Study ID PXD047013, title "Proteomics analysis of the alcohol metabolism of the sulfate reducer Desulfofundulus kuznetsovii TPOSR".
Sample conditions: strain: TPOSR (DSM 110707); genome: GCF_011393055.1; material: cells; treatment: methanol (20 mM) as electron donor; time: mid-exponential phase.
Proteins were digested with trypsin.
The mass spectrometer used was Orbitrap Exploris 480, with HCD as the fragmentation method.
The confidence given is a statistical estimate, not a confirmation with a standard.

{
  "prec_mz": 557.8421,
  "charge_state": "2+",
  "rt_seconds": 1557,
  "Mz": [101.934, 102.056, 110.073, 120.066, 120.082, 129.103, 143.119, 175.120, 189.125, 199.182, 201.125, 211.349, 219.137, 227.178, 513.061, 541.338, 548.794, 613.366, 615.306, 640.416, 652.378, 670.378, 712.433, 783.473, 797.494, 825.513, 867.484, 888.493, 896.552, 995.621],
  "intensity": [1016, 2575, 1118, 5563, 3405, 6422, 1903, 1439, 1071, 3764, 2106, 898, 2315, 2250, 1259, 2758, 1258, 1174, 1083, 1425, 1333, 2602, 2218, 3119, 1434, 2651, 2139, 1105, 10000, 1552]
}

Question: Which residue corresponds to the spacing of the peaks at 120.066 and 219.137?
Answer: The gap amounts to 99.071; the matching residue is valine (V) at residue mass 99.068.

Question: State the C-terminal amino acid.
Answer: T, threonine.

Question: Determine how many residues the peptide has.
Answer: It contains 10 residues.

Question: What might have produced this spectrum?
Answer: LIEKEVLAVT [almost certain, 99%]

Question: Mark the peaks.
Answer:
y1 +T 120.07
y2 +V 219.14
y8 888.49
b2 +LI 227.18
b5 +EKE 613.37
b6 +V 712.43
b7 +L 825.51
b8 +A 896.55
b9 +V 995.62
y1-H2O 102.06
y2-H2O 201.13
a2 199.18

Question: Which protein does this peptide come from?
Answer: DNA replication protein DnaD (SAMN02745219_00959, A0A1M6DLF2, Desulfofundulus thermosubterraneus), residues 90 to 99.

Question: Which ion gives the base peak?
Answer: The peak at m/z 896.552 is b8: the first 8 residues (LIEKEVLA), charge 1+.